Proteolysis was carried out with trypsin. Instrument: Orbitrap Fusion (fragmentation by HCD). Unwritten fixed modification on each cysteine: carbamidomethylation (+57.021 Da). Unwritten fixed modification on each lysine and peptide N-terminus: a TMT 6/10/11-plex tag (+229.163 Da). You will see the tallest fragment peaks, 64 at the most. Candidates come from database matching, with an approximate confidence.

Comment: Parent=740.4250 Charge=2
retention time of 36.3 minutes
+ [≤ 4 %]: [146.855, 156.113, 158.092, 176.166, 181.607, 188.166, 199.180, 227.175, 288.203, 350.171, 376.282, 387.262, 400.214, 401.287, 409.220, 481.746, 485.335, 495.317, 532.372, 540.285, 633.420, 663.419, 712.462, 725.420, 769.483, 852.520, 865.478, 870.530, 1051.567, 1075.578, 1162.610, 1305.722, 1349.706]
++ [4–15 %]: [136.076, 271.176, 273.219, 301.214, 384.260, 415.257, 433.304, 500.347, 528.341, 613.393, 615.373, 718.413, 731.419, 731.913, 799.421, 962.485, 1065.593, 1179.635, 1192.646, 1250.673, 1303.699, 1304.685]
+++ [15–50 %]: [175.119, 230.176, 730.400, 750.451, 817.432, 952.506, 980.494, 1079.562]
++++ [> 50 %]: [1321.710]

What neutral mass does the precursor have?
Multiplying (m/z − 1.00728) by 2 gives a neutral mass of 1478.835 Da.

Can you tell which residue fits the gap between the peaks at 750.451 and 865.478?
The distance between the peaks is 115.027, which fits the residue mass of aspartate (D), 115.027.

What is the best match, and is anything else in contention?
{"ANISDSYVLLR": "confident, 99%"}

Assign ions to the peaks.
175.119 [y1] | 288.203 [y2] | 401.287 [y3] | 500.347 [y4] | 663.419 [y5] | 750.451 [y6] | 865.478 [y7] | 952.506 [y8] | 1065.593 [y9] | 1179.635 [y10] | 415.257 [b2] | 528.341 [b3] | 615.373 [b4] | 730.400 [b5] | 817.432 [b6] | 980.494 [b7] | 1079.562 [b8] | 1192.646 [b9] | 1305.722 [b10] | 158.092 [y1-NH3] | 271.176 [y2-NH3] | 384.260 [y3-NH3] | 1162.610 [y10-NH3] | 799.421 [b6-H2O] | 962.485 [b7-H2O] | 387.262 [a2] | 1051.567 [a8] | 731.419 [parent-H2O++] | 731.913 [parent-NH3++] | 199.180 [int(LL-CO)] | 227.175 [int(LL)] | 350.171 [int(SYV)] | 136.076 [Y immonium]

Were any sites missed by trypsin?
None.